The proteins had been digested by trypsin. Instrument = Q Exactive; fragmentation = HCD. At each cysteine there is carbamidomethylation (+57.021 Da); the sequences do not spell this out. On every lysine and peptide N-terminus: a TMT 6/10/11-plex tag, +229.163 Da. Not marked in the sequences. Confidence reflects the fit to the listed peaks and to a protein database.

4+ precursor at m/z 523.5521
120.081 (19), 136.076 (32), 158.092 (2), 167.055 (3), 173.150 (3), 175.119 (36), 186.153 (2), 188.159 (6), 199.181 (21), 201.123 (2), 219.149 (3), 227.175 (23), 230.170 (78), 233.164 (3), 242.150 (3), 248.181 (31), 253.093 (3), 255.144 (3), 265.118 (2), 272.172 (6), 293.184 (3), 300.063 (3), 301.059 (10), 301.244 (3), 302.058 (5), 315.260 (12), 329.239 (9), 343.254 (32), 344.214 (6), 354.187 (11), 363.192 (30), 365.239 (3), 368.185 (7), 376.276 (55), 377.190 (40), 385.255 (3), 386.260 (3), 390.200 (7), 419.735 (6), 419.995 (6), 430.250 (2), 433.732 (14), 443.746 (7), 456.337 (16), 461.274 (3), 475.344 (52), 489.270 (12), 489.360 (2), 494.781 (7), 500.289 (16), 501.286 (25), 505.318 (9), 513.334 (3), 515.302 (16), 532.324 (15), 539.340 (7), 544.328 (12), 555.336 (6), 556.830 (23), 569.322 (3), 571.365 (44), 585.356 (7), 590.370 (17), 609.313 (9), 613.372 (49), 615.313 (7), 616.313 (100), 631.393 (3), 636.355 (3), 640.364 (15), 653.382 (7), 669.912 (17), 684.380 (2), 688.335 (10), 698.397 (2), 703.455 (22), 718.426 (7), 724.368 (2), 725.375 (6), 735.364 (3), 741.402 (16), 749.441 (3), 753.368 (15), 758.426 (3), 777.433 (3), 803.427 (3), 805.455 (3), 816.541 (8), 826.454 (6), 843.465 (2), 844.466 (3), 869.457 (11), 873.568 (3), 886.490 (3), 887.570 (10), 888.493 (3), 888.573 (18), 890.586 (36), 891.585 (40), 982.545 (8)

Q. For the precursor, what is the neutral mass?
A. 2090.179 Da; that is (m/z − 1.00728) times 4.

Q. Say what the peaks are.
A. 158.092 y1-NH3, 175.119 y1, 230.170 tag ion, 301.244 a1, 329.239 b1, 368.185 b5-H2O(2+), 377.190 b5(2+), 386.260 b2, 433.732 b6(2+), 443.746 y7(2+), 500.289 y8(2+), 501.286 b3, 555.336 y4-NH3, 556.830 y9(2+), 569.322 y14(3+), 613.372 y10(2+), 616.313 b4, 669.912 y11(2+), 684.380 y5-NH3, 725.375 a5, 735.364 b5-H2O, 741.402 y6-NH3, 753.368 b5, 758.426 y6, 844.466 y14-H2O(2+), 869.457 y7-NH3, 886.490 y7, 982.545 y8-NH3

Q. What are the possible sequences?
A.
1) VGDDHLLLLQGEQLRR (very high, 99%)

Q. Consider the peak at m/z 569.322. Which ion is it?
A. The identity of the m/z 569.322 peak is y14(3+): the last 14 residues (DDHLLLLQGEQLRR), charge 3+.